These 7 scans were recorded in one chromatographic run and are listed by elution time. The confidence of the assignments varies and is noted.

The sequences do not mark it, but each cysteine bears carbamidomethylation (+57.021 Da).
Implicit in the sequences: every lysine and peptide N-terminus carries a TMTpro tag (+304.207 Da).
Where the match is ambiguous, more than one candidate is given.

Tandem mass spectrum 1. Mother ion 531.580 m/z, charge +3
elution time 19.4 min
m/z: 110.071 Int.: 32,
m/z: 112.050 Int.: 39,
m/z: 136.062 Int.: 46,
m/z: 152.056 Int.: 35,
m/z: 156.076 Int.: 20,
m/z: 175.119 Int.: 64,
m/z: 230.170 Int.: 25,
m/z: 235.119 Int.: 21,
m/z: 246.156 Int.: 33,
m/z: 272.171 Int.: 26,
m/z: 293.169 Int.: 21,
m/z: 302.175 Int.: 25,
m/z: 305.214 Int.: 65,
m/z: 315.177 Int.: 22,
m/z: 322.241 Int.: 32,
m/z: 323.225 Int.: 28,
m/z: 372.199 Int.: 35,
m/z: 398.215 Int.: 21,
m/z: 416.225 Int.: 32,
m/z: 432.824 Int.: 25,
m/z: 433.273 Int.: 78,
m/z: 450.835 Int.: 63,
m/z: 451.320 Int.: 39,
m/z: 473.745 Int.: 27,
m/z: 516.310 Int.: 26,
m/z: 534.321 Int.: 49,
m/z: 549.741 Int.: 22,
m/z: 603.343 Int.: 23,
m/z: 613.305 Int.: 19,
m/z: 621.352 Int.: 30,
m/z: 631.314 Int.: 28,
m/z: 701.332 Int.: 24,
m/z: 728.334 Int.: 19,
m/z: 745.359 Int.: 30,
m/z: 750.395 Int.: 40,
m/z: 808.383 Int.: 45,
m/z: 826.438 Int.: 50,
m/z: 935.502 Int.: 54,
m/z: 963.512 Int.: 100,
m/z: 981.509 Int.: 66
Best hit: QTSENSQTS(+79.97)AR
Confidence in the match: 0.90
Could also be: QTSENSQT(+79.97)SAR, 0.05
These differ only in where the modification sits.
Formula: C53[13C]7H103N18[15N]2O28P | Protein match: Nuclear receptor coactivator 4 (Ncoa4, Q5U4H9) | Taxon: Mus musculus
Ion assignments (best match): 175.119 -> y1 | 246.156 -> y2 | 305.214 -> tag ion | 315.177 -> y3-H3PO4 | 416.225 -> y4-H3PO4 | 433.273 -> b1 | 516.310 -> b2-H2O | 534.321 -> b2 | 603.343 -> b3-H2O | 621.352 -> b3 | 631.314 -> y6-H3PO4 | 745.359 -> y7-H3PO4 | 750.395 -> b4

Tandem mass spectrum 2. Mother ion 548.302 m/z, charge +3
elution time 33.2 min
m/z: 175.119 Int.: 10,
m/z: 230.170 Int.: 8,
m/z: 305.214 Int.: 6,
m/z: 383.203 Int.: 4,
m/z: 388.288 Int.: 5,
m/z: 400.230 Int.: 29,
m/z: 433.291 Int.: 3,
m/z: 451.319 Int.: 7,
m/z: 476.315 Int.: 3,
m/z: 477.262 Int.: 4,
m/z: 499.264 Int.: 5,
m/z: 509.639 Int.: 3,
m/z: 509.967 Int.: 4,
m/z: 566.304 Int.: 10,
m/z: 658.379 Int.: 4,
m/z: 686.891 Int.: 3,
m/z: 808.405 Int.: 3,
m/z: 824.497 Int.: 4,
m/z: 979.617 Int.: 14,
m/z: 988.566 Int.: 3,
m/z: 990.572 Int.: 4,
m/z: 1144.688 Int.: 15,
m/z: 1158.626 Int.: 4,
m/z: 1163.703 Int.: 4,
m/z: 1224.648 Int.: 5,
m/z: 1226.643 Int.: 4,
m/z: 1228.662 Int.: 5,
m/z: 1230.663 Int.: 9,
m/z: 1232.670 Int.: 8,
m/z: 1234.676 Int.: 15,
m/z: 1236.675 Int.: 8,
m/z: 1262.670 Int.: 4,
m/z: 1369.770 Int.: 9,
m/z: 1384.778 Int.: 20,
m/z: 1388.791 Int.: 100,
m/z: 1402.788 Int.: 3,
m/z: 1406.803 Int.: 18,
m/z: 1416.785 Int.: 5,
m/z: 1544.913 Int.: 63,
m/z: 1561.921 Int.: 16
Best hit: KQNPS(+79.97)PGAR
Confidence in the match: 0.99
Formula: C55[13C]14H118N17[15N]4O22P | Protein match: Junctophilin-1 (Jph1, Q9ET80) | Taxon: Mus musculus
Ion assignments: 175.119 -> y1 | 305.214 -> tag ion | 383.203 -> y4-NH3 | 400.230 -> y4 | 433.291 -> b2++ | 566.304 -> y6-H3PO4 | 808.405 -> y8-H3PO4 | 979.617 -> b3 | 1226.643 -> b5-NH3

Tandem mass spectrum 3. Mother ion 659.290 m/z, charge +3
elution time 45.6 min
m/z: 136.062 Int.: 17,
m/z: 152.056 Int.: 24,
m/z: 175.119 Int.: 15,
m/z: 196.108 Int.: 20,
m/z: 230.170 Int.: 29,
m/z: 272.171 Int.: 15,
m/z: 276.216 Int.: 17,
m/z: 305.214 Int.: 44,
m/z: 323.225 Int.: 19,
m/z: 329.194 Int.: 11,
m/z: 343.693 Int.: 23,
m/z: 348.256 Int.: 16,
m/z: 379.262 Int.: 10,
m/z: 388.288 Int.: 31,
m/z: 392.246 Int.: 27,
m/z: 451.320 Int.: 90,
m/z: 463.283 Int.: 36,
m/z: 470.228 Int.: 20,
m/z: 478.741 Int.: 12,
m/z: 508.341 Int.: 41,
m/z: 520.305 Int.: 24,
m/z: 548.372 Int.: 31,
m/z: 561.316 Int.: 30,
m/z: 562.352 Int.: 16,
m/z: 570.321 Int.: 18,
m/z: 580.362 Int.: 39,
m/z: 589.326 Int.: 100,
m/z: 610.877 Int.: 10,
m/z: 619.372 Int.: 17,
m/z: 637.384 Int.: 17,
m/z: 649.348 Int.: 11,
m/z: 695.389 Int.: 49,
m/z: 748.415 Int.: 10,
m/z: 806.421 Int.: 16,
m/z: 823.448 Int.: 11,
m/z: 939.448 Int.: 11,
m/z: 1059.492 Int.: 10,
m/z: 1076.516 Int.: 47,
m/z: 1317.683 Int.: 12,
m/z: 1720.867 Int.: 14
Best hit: SAGS(+79.97)PS(+79.97)SDQDEK
Confidence in the match: 0.50
Could also be: SAGS(+79.97)PSS(+79.97)DQDEK, 0.45
These differ only in where the modification sits.
Protein match: Protein PRRC2C (Prrc2c, Q3TLH4) | Taxon: Mus musculus
Ion assignments (best match): 305.214 -> tag ion | 392.246 -> b1 | 451.320 -> y1 | 463.283 -> b2 | 520.305 -> b3 | 562.352 -> y2-H2O | 580.362 -> y2 | 589.326 -> b4-H3PO4 | 695.389 -> y3 | 806.421 -> y4-NH3 | 823.448 -> y4

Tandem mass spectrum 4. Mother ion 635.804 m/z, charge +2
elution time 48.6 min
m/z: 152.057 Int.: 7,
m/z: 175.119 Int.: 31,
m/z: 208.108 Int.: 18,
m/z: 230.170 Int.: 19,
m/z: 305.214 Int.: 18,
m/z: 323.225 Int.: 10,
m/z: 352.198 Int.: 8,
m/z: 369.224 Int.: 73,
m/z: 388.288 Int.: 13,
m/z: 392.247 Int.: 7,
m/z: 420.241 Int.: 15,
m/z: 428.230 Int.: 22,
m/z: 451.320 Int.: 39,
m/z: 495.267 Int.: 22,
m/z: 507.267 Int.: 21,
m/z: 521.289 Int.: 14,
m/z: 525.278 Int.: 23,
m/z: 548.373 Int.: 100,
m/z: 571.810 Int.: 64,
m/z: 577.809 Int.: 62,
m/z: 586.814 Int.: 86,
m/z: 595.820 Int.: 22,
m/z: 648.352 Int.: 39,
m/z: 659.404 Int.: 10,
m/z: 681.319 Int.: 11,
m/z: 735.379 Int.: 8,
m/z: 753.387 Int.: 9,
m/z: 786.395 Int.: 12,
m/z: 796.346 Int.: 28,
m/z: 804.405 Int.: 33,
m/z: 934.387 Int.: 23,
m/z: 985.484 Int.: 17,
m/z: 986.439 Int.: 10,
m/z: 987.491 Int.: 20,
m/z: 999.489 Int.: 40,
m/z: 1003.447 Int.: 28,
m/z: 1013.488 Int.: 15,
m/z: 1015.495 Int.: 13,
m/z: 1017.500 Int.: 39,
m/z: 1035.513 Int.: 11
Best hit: DLDSS(+79.97)PPR
Confidence in the match: 0.98
Formula: C44[13C]7H85N12[15N]2O21P | Protein match: Enkurin domain-containing protein 1 (Enkd1, Q7TSV9) | Taxon: Mus musculus
Ion assignments: 175.119 -> y1 | 305.214 -> tag ion | 352.198 -> y3-NH3 | 369.224 -> y3 | 392.247 -> a1 | 420.241 -> b1 | 525.278 -> y5-H3PO4 | 586.814 -> p-H3PO4++ | 648.352 -> b3 | 735.379 -> b4 | 753.387 -> y7-H3PO4 | 804.405 -> b5-H3PO4

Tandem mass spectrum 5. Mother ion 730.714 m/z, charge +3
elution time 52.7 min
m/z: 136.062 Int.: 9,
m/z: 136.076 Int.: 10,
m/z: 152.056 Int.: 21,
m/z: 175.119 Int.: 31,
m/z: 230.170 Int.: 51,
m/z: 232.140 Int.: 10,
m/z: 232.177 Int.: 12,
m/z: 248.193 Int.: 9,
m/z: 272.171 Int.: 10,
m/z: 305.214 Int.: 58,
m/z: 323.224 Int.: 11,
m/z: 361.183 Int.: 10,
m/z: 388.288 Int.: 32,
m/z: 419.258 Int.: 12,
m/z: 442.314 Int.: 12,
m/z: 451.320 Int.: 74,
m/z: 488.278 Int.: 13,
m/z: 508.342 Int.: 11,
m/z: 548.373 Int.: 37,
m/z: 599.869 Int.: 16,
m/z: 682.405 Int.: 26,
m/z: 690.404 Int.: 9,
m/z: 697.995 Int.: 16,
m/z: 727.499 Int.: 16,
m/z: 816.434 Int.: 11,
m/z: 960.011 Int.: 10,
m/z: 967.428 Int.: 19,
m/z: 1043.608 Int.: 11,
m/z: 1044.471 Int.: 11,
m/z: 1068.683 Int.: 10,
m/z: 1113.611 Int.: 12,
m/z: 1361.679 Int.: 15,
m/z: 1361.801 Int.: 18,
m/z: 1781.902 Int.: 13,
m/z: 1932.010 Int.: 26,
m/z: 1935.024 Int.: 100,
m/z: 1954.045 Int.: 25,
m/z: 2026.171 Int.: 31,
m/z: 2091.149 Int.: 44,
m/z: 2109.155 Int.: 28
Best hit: NS(+79.97)YQDAEDKK
Confidence in the match: 0.85
Could also be: NSY(+79.97)QDAEDKK, 0.15
These differ only in where the modification sits.
Formula: C73[13C]21H152N17[15N]6O33P | Protein match: Caldesmon 1 (Cald1, E9QA15) | Taxon: Mus musculus
Ion assignments (best match): 136.076 -> immonium Y | 305.214 -> tag ion | 419.258 -> b1 | 442.314 -> y2++ | 451.320 -> y1 | 488.278 -> b2-H3PO4 | 599.869 -> y5++

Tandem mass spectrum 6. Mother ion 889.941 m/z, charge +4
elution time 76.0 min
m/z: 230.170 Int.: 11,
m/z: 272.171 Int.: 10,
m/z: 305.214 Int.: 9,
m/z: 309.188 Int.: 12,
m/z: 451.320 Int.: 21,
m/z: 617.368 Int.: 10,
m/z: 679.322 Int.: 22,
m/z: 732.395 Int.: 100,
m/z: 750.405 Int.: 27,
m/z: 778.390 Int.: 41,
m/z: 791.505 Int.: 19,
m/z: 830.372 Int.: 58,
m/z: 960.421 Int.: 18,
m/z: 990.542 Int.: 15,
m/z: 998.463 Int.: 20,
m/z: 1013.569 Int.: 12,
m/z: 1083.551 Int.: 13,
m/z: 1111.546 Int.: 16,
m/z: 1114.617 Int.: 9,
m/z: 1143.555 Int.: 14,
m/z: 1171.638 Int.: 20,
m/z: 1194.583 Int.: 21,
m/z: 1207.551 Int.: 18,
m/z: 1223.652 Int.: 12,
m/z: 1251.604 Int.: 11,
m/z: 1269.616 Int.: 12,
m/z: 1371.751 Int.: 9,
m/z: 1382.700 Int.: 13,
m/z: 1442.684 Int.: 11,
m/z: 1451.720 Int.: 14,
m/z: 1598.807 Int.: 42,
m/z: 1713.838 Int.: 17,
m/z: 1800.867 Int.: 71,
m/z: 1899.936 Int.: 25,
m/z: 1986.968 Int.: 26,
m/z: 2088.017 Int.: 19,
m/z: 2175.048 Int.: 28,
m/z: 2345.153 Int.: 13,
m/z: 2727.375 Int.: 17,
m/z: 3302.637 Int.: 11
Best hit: RSS(+79.97)DPALTGLSTSVSDNNFSSEEPSRK
Confidence in the match: 0.50
Could also be: RS(+79.97)SDPALTGLSTSVSDNNFSSEEPSRK, 0.50
These differ only in where the modification sits.
Protein match: Partitioning defective 3 homolog (Pard3, Q99NH2) | Taxon: Mus musculus
Ion assignments (best match): 305.214 -> tag ion | 309.188 -> b3-H3PO4++ | 451.320 -> y1 | 617.368 -> b3-H3PO4 | 732.395 -> b4-H3PO4 | 791.505 -> y4 | 830.372 -> b4 | 998.463 -> b6 | 1013.569 -> b7-H3PO4 | 1083.551 -> a7 | 1111.546 -> b7 | 1114.617 -> b8-H3PO4 | 1171.638 -> b9-H3PO4 | 1194.583 -> b8-H2O | 1223.652 -> y8 | 1251.604 -> b9-H2O | 1269.616 -> b9 | 1371.751 -> b11-H3PO4 | 1382.700 -> b10 | 1451.720 -> b11-H2O | 1598.807 -> y11 | 1713.838 -> y12 | 1800.867 -> y13 | 1899.936 -> y14 | 1986.968 -> y15 | 2088.017 -> y16 | 2175.048 -> y17 | 2345.153 -> y19 | 2727.375 -> y23

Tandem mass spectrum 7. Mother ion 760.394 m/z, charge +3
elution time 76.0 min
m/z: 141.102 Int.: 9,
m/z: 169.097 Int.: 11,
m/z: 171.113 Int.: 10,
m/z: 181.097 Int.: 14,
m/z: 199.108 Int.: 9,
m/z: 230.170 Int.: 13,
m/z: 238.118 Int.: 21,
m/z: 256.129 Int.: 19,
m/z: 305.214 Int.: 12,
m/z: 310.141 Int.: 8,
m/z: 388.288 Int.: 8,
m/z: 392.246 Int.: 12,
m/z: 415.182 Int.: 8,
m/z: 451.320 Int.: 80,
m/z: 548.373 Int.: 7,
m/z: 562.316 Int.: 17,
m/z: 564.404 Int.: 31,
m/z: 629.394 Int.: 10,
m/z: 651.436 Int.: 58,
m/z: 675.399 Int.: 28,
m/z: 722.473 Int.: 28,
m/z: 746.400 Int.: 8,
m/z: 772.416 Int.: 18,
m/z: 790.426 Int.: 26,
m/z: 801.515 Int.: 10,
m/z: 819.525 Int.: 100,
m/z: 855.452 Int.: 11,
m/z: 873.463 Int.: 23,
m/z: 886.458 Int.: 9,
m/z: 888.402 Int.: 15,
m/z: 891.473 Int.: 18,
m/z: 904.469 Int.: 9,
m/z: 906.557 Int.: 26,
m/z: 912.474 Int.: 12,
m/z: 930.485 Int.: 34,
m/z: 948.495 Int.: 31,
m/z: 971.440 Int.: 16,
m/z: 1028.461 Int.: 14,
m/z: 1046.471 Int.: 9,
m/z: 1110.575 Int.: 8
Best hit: STS(+79.97)IDTGPTESPASLK
Confidence in the match: 0.70
Could also be: ST(+79.97)SIDTGPTESPASLK, 0.25
These differ only in where the modification sits.
Protein match: Intersectin-1 (Itsn1, Q9Z0R4) | Taxon: Mus musculus
Ion assignments (best match): 141.102 -> internal-PA-CO | 169.097 -> internal-PA | 171.113 -> internal-PT-CO | 181.097 -> internal-PT-H2O | 199.108 -> internal-PT | 238.118 -> internal-TGP-H2O | 256.129 -> internal-TGP | 305.214 -> tag ion | 392.246 -> b1 | 415.182 -> internal-PTES | 451.320 -> y1 | 562.316 -> b3-H3PO4 | 564.404 -> y2 | 651.436 -> y3 | 675.399 -> b4-H3PO4 | 722.473 -> y4 | 790.426 -> b5-H3PO4 | 801.515 -> y5-H2O | 819.525 -> y5 | 888.402 -> b5 | 891.473 -> b6-H3PO4 | 906.557 -> y6 | 948.495 -> b7-H3PO4 | 971.440 -> b6-H2O | 1028.461 -> b7-H2O | 1046.471 -> b7

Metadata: Organism(s): Mus musculus. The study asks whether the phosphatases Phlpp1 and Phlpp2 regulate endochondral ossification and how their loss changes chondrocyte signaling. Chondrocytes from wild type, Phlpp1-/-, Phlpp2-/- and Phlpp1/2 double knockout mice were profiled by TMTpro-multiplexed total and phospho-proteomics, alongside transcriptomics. Sample details: material: chondrocytes; extract: phosphopeptide enriched (Fe-NTA); fraction: 05. Digestion: trypsin. The data come from Orbitrap Fusion Lumos.